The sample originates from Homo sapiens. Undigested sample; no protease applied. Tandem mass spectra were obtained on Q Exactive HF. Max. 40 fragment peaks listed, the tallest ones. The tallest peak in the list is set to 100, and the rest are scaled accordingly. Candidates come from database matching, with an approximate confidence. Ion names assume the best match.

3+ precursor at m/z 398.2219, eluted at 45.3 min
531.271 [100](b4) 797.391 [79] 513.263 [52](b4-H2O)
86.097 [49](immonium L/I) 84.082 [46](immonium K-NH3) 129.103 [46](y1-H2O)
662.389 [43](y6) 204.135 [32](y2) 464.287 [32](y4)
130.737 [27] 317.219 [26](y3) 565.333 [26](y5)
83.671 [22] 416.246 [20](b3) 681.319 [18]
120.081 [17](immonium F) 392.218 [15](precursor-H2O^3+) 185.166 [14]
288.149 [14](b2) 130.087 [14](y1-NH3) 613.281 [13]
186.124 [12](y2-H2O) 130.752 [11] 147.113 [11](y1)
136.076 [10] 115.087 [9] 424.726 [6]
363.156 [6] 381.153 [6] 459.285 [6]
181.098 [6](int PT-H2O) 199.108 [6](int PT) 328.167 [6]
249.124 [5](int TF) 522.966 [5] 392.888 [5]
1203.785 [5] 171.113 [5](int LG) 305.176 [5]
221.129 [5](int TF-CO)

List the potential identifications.
RMKDPTFLGK
Match confidence: almost certain, 99%

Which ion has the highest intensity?
The peak at m/z 531.271 is b4: the first 4 residues (RMKD), charge 1+.